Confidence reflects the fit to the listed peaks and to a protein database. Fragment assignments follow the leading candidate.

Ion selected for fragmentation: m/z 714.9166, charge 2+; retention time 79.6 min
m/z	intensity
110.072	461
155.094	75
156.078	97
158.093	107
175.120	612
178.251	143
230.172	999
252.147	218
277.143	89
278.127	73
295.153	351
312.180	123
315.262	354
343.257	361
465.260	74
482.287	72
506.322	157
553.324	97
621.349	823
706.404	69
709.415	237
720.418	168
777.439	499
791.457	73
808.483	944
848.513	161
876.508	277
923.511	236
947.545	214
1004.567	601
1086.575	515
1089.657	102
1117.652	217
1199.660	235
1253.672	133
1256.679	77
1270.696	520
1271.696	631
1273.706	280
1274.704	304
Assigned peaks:
ion	m/z
immonium H	110.07
y1-NH3	158.09
y1	175.12
intact tag	230.17
y2-NH3	295.15
y2	312.18
a1	315.26
b1	343.26
y4-NH3	465.26
y4	482.29
b2	506.32
y5	553.32
b3	621.35
parent-NH3(2+)	706.40
y7	709.42
b4	720.42
b5	777.44
y8-NH3	791.46
y8	808.48
a6	848.51
b6	876.51
y9	923.51
b7	947.55
b8	1004.57
y10	1086.58
a9	1089.66
b9	1117.65
What it could be:
1. (+229.16)-LYDVGVAGIHR | 0.99
Mods: a TMT 6/10/11-plex tag on the N-terminus | Intensity explained: 76% | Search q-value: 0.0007 | Protein: 1-(5-phosphoribosyl)-5-amino-4-imidazole-carboxylate (AIR) carboxylase (Dhaf_2912, B8FYL2) | Protein positions: 150-160 | Organism: Desulfitobacterium hafniense | Precursor neutral mass: 1427.819 Da | Residues whose order the peaks leave open: none

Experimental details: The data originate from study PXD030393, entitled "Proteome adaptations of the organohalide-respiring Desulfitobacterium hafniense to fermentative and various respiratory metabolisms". The sample analysed here came from Desulfitobacterium hafniense DCB-2. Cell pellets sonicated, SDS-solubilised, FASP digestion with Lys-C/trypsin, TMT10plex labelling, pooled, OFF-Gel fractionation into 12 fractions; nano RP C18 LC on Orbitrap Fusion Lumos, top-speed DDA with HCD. Sample details: strain: DCB-2; material: cells; extract: OFF-Gel peptide fraction; fraction: 10. Proteins were subjected to digestion with trypsin. Recorded with HCD fragmentation (instrument: Orbitrap Fusion Lumos).